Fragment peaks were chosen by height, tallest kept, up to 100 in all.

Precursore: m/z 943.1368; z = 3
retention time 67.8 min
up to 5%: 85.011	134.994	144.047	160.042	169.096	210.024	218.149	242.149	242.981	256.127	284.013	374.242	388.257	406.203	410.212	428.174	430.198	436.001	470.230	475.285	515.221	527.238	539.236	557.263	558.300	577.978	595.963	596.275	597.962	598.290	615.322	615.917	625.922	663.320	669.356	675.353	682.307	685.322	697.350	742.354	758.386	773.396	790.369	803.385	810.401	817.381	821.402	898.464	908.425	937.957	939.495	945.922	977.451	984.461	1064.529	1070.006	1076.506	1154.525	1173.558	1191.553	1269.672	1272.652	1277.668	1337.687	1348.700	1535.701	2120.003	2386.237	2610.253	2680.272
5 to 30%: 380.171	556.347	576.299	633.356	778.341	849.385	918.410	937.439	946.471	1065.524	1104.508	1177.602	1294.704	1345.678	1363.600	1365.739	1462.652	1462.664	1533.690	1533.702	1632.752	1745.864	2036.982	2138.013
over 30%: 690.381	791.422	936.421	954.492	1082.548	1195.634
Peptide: GHGQPVSDASPASGDVAVLQYTGGTTGVAK
How sure: 0.99
Other contenders: none
Precursor mass error: +3.6 ppm; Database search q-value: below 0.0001; Neutral mass: 2826.389 Da
Identified fragments: y2 = 218.149; y4 = 374.242; y5 = 475.285; y7 = 633.356; y8 = 690.381; y9 = 791.422; y10 = 954.492; y11 = 1082.548; y12 = 1195.634; y13 = 1294.704; y14 = 1365.739; b4 = 380.171; b6 = 576.299; b7 = 663.320; b8 = 778.341; b9 = 849.385; b10 = 936.421; b12 = 1104.508; b13 = 1191.553; b13(2+) = 596.275; b15 = 1363.600; b15(2+) = 682.307; b16 = 1462.652; b17 = 1533.690; b18 = 1632.752; b19 = 1745.864; b20(2+) = 937.439; b21 = 2036.982; b22 = 2138.013; b28 = 2610.253; y11-H2O = 1064.529; y11-NH3 = 1065.524; y12-H2O = 1177.602; y13-NH3 = 1277.668; y14-NH3 = 1348.700; b10-H2O = 918.410; b22-H2O = 2120.003; a10 = 908.425; int. PA = 169.096; int. LQ = 242.149; int. ASP = 256.127

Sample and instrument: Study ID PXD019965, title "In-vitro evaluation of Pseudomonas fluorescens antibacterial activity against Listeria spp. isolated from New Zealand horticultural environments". Source organism: Pseudomonas fluorescens. Experimental condition: material: cells; medium: BHI broth; time: 24 h growth; extract: whole-cell lysate, tryptic digest. Proteins were proteolysed with trypsin. MS used: TripleTOF 6600.